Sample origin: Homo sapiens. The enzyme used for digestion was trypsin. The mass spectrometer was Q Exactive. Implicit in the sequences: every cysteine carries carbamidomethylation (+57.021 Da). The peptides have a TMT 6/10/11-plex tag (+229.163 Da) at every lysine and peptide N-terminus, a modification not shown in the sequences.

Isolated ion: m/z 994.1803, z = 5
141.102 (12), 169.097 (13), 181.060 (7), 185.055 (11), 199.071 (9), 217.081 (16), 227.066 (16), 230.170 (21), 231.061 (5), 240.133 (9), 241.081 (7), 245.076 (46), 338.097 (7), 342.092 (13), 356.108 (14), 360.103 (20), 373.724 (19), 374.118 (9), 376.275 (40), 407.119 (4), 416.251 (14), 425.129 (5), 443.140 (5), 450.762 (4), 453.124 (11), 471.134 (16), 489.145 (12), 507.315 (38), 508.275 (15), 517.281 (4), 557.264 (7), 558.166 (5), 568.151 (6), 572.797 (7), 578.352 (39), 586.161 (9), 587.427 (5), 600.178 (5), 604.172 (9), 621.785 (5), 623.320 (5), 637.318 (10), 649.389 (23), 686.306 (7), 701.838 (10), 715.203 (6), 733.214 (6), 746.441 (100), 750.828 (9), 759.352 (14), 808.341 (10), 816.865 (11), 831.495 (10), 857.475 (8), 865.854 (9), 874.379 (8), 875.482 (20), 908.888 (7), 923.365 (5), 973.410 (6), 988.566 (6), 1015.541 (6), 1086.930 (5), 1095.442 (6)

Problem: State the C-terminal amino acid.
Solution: The residue is lysine (K).

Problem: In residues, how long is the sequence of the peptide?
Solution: 35 residues.

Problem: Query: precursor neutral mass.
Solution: Result 4965.865 Da; calc: (m/z − 1.00728) × 5.

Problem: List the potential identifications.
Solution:
1) KEDS(ph)DEEEDDDS(ph)EEDEEDDEDEDEDEDEIEPAAMK - high, 99%

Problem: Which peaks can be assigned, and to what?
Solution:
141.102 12 internal PA-CO
169.097 13 internal PA
181.060 7 none
185.055 11 none
199.071 9 none
217.081 16 internal ED-CO
227.066 16 internal ED-H2O
230.170 21 intact tag
231.061 5 internal DD
240.133 9 internal PAA
241.081 7 none
245.076 46 internal ED
338.097 7 none
342.092 13 internal EDD-H2O
356.108 14 internal DEE-H2O
360.103 20 internal EDD
373.724 19 y5 2+
374.118 9 internal DEE
376.275 40 y1
407.119 4 none
416.251 14 b3 2+
425.129 5 none
443.140 5 none
450.762 4 b4-H3PO4 2+
453.124 11 none
471.134 16 none
489.145 12 internal EEDD
507.315 38 y2
508.275 15 b5-H3PO4 2+
517.281 4 none
557.264 7 b5 2+
558.166 5 none
568.151 6 none
572.797 7 b6-H3PO4 2+
578.352 39 y3
586.161 9 none
587.427 5 b1
600.178 5 none
604.172 9 none
621.785 5 b6 2+
623.320 5 none
637.318 10 b7-H3PO4 2+
649.389 23 y4
686.306 7 b7 2+
701.838 10 b8-H3PO4 2+
715.203 6 none
733.214 6 none
746.441 100 y5
750.828 9 b8 2+
759.352 14 b9-H3PO4 2+
808.341 10 b9 2+
816.865 11 b10-H3PO4 2+
831.495 10 b3
857.475 8 y6-H2O
865.854 9 b10 2+
874.379 8 b11-H3PO4 2+
875.482 20 y6
908.888 7 none
923.365 5 b11 2+
973.410 6 none
988.566 6 y7
1015.541 6 b5-H3PO4
1086.930 5 none
1095.442 6 none

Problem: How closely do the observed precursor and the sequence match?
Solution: Calculation gives m/z 994.1787, hence an error of +1.6 ppm.